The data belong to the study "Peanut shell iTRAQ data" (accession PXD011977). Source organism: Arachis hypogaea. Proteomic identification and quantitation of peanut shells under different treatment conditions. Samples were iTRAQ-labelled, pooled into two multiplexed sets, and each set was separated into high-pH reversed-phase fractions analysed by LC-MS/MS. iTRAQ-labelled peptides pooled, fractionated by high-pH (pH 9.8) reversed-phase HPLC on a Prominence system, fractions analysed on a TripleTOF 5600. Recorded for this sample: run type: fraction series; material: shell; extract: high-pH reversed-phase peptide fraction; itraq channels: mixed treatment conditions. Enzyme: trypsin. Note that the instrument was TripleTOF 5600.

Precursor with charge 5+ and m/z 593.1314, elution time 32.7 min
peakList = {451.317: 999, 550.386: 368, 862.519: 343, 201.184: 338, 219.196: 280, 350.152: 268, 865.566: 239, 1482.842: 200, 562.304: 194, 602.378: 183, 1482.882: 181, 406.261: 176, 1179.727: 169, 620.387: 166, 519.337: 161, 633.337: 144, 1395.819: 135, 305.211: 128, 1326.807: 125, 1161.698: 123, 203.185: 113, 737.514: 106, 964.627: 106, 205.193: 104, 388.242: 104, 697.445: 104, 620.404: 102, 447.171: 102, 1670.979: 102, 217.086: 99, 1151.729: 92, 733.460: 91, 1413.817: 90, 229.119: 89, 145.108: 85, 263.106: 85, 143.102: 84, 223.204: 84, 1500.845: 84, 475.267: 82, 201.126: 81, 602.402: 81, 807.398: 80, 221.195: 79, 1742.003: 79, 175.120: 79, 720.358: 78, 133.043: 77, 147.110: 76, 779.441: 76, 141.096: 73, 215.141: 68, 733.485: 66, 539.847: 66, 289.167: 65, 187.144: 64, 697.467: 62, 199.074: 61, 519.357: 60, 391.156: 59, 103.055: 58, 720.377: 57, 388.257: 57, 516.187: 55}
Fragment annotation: imm C(cam) at 133.04, intact tag at 305.21, y1 at 451.32, b5 2+ at 539.85, y2 at 550.39, y3 at 697.45, b1 at 737.51, b2 at 865.57, b3 at 964.63, a6 at 1151.73, b6-H2O at 1161.70, b6 at 1179.73, b7 at 1326.81, b8-H2O at 1395.82, b8 at 1413.82, b9-H2O at 1482.84, b9 at 1500.85, b11 at 1670.98, b12 at 1742.00
Best match: (+304.21)-K(+304.21)QVGGTFSSLGAFDTC(+57.02)FVK(+304.21) (confidence 99%)
Precursor error: +0.3 ppm; Explained intensity: 40%; Bonds covered: 13 of 18; Order not fixed by the main ion series: L10-G11, F13-C16